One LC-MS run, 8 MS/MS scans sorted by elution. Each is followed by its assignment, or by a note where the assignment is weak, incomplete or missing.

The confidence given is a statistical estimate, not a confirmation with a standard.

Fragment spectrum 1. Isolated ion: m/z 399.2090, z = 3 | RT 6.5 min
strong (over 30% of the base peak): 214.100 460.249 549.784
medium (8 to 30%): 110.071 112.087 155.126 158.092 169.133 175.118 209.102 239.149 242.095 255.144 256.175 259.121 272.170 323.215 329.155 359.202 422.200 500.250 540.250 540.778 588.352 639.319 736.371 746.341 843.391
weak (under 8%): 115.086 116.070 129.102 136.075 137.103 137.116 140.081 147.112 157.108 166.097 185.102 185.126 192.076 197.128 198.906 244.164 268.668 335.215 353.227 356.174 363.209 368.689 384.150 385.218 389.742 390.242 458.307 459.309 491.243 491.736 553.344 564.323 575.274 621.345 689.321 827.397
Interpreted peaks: 175.118 -> y_1 | 272.170 -> y_2 | 359.202 -> y_3 | 460.249 -> y_4 | 575.274 -> y_5 | 689.321 -> y_7 | 746.341 -> y_8 | 843.391 -> y_9 | 422.200 -> y_9^2 | 500.250 -> y_10^2 | 549.784 -> y_11^2 | 197.128 -> b_2 | 353.227 -> b_3 | 564.323 -> b_6 | 621.345 -> b_7 | 736.371 -> b_8 | 368.689 -> b_8^2 | 157.108 -> y_1-18 | 158.092 -> y_1-17 | 255.144 -> y_2-17 | 491.243 -> y_10-18^2 | 491.736 -> y_10-17^2 | 540.778 -> y_11-18^2 | 335.215 -> b_3-18 | 169.133 -> a_2 | 256.175 -> VR internal | 384.150 -> PGGGD internal | 112.087 -> imm R-17
Leading candidate: PVRPGGGDTSPR
Estimated confidence: 0.99
PTMs: none; Precursor mass error: -4.5 ppm; Bond coverage: 11 of 11

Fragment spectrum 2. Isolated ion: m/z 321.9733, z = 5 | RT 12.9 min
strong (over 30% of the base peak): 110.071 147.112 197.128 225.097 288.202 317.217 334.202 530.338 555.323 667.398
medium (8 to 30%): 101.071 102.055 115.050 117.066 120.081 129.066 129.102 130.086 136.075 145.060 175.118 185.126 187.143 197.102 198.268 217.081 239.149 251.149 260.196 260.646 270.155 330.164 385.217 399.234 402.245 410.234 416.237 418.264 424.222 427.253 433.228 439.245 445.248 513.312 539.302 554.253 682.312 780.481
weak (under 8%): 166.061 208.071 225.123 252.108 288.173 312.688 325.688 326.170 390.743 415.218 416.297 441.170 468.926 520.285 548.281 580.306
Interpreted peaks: 147.112 -> y_1 | 416.297 -> y_3 | 530.338 -> y_4 | 667.398 -> y_5 | 334.202 -> y_5^2 | 780.481 -> y_6 | 390.743 -> y_6^2 | 555.323 -> y_9^2 | 416.237 -> y_10^3 | 445.248 -> y_11^3 | 468.926 -> y_12^3 | 145.060 -> b_2 | 129.102 -> y_1-18 | 130.086 -> y_1-17 | 513.312 -> y_4-17 | 325.688 -> y_5-17^2 | 117.066 -> a_2 | 330.164 -> SEL internal | 441.170 -> SHSE internal | 102.055 -> imm E | 110.071 -> imm H
Leading candidate: SGGASHSELIHNLRK
Estimated confidence: 0.98
PTMs: none; Precursor mass error: -5.1 ppm; Bond coverage: 10 of 14

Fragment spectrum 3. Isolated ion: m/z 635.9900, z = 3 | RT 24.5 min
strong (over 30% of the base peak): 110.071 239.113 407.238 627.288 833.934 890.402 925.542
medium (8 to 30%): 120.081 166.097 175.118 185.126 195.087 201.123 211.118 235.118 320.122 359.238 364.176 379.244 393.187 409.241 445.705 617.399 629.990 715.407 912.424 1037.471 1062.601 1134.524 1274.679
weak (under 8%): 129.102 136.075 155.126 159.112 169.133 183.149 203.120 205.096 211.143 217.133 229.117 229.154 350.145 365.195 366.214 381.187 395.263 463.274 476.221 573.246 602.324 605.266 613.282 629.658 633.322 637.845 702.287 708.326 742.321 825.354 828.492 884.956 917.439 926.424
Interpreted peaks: 175.118 -> y_1 | 359.238 -> y_3 | 602.324 -> y_5 | 715.407 -> y_6 | 828.492 -> y_7 | 925.542 -> y_8 | 463.274 -> y_8^2 | 1062.601 -> y_9 | 1274.679 -> y_11 | 637.845 -> y_11^2 | 833.934 -> y_15^2 | 239.113 -> b_2 | 476.221 -> b_5-18 | 613.282 -> b_6-18 | 825.354 -> b_8-18 | 211.118 -> a_2 | 629.658 -> p-18^3 | 629.990 -> p-17^3 | 183.149 -> PL-28 internal | 185.126 -> AL internal | 211.143 -> PL internal | 235.118 -> HP internal | 350.145 -> HPD internal | 393.187 -> PASH internal | 605.266 -> PASHPD internal | 110.071 -> imm H
Leading candidate: HTPASHPDHPLLQDALR as its M+1 isotope
Estimated confidence: 0.90
PTMs: none; Bond coverage: 9 of 16

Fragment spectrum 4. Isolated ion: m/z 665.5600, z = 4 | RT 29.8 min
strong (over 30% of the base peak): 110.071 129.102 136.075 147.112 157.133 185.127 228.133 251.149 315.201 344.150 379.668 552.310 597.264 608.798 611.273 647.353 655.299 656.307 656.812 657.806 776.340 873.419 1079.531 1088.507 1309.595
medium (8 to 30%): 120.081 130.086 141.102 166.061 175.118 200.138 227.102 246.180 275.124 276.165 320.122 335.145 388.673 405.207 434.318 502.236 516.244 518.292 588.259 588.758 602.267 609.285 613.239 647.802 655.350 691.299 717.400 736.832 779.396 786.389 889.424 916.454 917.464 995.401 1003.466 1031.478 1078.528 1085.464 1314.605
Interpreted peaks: 175.118 -> y_1 | 276.165 -> y_2 | 405.207 -> y_3 | 518.292 -> y_4 | 655.350 -> y_5 | 786.389 -> y_6 | 873.419 -> y_7 | 1088.507 -> y_9 | 609.285 -> y_10^2 | 1314.605 -> y_11 | 657.806 -> y_11^2 | 275.124 -> b_2 | 776.340 -> b_7 | 388.673 -> b_7^2 | 889.424 -> b_8 | 1003.466 -> b_9 | 502.236 -> b_9^2 | 344.150 -> b_6-18^2 | 379.668 -> b_7-18^2 | 110.071 -> imm H
Leading candidate: HHNQSTAINLNN[Deamidated]PESQSMHLETR
Estimated confidence: 0.60
Could also be: HHNQSTAINLN[Deamidated]NPESQSMHLETR, 0.35

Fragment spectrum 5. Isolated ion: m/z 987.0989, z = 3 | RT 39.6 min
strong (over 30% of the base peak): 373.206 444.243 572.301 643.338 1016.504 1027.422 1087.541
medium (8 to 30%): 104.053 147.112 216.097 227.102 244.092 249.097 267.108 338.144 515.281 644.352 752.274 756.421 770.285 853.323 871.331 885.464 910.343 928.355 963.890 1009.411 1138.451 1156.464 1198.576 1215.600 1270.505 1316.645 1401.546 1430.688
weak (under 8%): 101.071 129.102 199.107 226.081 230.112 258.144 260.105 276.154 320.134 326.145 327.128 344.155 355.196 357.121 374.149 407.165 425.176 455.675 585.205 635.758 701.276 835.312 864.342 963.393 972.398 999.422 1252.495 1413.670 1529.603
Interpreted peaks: 147.112 -> y_1 | 276.154 -> y_2 | 373.206 -> y_3 | 444.243 -> y_4 | 515.281 -> y_5 | 258.144 -> y_5^2 | 572.301 -> y_6 | 643.338 -> y_7 | 756.421 -> y_8 | 885.464 -> y_9 | 1016.504 -> y_10 | 1087.541 -> y_11 | 1215.600 -> y_12 | 1316.645 -> y_13 | 1430.688 -> y_14 | 267.108 -> b_2 | 338.144 -> b_3 | 425.176 -> b_4 | 585.205 -> b_5 | 770.285 -> b_7 | 871.331 -> b_8 | 928.355 -> b_9 | 1027.422 -> b_10 | 1156.464 -> b_11 | 1270.505 -> b_12 | 635.758 -> b_12^2 | 1401.546 -> b_13 | 701.276 -> b_13^2 | 1529.603 -> b_14 | 972.398 -> b_18^2 | 129.102 -> y_1-18 | 355.196 -> y_3-18 | 1198.576 -> y_12-17 | 1413.670 -> y_14-17 | 249.097 -> b_2-18 | 320.134 -> b_3-18 | 407.165 -> b_4-18 | 752.274 -> b_7-18 | 853.323 -> b_8-18 | 910.343 -> b_9-18 | 455.675 -> b_9-18^2 | 1009.411 -> b_10-18 | 1138.451 -> b_11-18 | 1252.495 -> b_12-18 | 864.342 -> b_16-17^2 | 963.393 -> b_18-18^2 | 963.890 -> b_18-17^2 | 999.422 -> a_10 | 199.107 -> PE-28 internal | 216.097 -> NT internal | 226.081 -> EN-18 internal | 227.102 -> PE internal | 230.112 -> QT internal | 244.092 -> EN internal | 260.105 -> MQ internal | 326.145 -> QNT-18 internal | 344.155 -> QNT internal | 374.149 -> NMQ internal | 101.071 -> imm Q | 104.053 -> imm M
Leading candidate: EHASC[Carbamidomethyl]GQTGVENMQNTQAMELAGAAPEK
Estimated confidence: 0.99
PTMs: carbamidomethylation on C5; Precursor mass error: -5.3 ppm; Bond coverage: 25 of 27

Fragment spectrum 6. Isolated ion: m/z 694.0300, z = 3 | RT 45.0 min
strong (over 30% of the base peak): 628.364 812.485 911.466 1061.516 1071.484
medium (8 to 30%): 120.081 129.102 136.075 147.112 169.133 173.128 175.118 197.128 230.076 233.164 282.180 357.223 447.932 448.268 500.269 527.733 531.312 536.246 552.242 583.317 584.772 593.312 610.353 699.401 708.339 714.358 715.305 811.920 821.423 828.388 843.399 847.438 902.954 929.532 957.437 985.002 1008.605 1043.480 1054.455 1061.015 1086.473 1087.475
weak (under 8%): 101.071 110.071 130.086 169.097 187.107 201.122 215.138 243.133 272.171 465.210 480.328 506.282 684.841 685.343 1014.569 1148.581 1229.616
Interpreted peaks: 147.112 -> y_1 | 531.312 -> y_5 | 628.364 -> y_6 | 699.401 -> y_7 | 812.485 -> y_8 | 1008.605 -> y_10 | 201.122 -> b_2 | 357.223 -> b_3 | 583.317 -> b_5 | 714.358 -> b_6 | 843.399 -> b_7 | 957.437 -> b_8 | 1071.484 -> b_9 | 536.246 -> b_9^2 | 584.772 -> b_10^2 | 129.102 -> y_1-18 | 130.086 -> y_1-17 | 610.353 -> y_6-18 | 1054.455 -> b_9-17 | 527.733 -> b_9-17^2 | 173.128 -> a_2 | 169.097 -> AP internal | 169.133 -> PV-28 internal | 197.128 -> PV internal | 282.180 -> LAP internal
Leading candidate: SLRPEMENNPVLAPPSLSK as its M+1 isotope
Estimated confidence: 0.90
PTMs: none; Bond coverage: 13 of 18

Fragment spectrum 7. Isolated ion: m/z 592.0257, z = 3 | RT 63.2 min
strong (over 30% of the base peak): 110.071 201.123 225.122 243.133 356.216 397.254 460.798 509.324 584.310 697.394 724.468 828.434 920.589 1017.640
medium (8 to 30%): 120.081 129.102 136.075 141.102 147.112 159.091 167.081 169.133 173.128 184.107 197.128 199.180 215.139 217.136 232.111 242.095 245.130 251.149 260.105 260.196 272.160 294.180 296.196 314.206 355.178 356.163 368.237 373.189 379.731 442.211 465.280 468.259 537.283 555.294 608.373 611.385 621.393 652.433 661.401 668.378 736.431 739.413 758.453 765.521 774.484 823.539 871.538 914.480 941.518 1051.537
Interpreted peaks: 147.112 -> y_1 | 260.196 -> y_2 | 397.254 -> y_3 | 611.385 -> y_5 | 724.468 -> y_6 | 823.539 -> y_7 | 920.589 -> y_8 | 460.798 -> y_8^2 | 1017.640 -> y_9 | 509.324 -> y_9^2 | 260.105 -> b_2 | 373.189 -> b_3 | 129.102 -> y_1-18 | 242.095 -> b_2-18 | 355.178 -> b_3-18 | 356.163 -> b_3-17 | 468.259 -> b_4-18 | 555.294 -> b_5-18 | 668.378 -> b_6-18 | 739.413 -> b_7-18 | 232.111 -> a_2 | 169.133 -> PV-28 internal | 173.128 -> IS-28 internal | 197.128 -> PV internal | 201.123 -> IS internal | 215.139 -> LT internal | 217.136 -> ML-28 internal | 245.130 -> ML internal | 251.149 -> LH internal | 272.160 -> SLA internal | 294.180 -> PPV internal | 296.196 -> LIS-18 internal | 314.206 -> LIS internal | 465.280 -> LTLH internal | 621.393 -> PPVLTL internal | 661.401 -> PVLTLH internal | 110.071 -> imm H
Leading candidate: QMLISLAPPVLTLHLK
Estimated confidence: 0.99
PTMs: none; Precursor mass error: -1.9 ppm; Bond coverage: 10 of 15

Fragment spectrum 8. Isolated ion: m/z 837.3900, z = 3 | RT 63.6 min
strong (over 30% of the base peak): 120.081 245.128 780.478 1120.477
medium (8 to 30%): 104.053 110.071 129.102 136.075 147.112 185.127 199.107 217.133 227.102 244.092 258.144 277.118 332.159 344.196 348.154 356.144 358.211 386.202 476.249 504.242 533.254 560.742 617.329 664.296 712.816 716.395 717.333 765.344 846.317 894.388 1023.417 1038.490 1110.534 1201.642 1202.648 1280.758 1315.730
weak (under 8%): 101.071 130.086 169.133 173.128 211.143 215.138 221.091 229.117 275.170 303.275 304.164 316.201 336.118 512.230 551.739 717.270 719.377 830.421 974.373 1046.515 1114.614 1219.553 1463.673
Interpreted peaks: 147.112 -> y_1 | 275.170 -> y_2 | 533.254 -> y_4 | 664.296 -> y_5 | 765.344 -> y_6 | 894.388 -> y_7 | 1023.417 -> y_8 | 1120.477 -> y_9 | 560.742 -> y_9^2 | 1219.553 -> y_10 | 1463.673 -> y_12 | 304.164 -> b_3 | 504.242 -> b_5 | 617.329 -> b_6 | 716.395 -> b_7 | 130.086 -> y_1-17 | 258.144 -> y_2-17 | 386.202 -> y_3-18 | 551.739 -> y_9-18^2 | 129.102 -> a_2 | 476.249 -> a_5 | 185.127 -> AI internal | 199.107 -> PE-28 internal | 217.133 -> PF-28 internal | 227.102 -> PE internal | 245.128 -> PF internal | 277.118 -> FE internal | 332.159 -> SPF internal | 344.196 -> PFV internal | 348.154 -> FEA internal | 356.144 -> PEE internal | 717.270 -> PEETME internal | 101.071 -> imm Q | 104.053 -> imm M | 120.081 -> imm F
Leading candidate: GVFEAIVDQ[Deamidated]SPFVPEETMEEQK
Estimated confidence: 0.55
Could also be: GVFEAIVDQSPFVPEETMEEQK as its M+1 isotope, 0.45

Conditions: The sample material stems from Homo sapiens. Sample details: strain: HEK293; material: cells; extract: total proteome; method: SILAC labelling; fraction: 13. enzyme=trypsin. Fragmentation: HCD.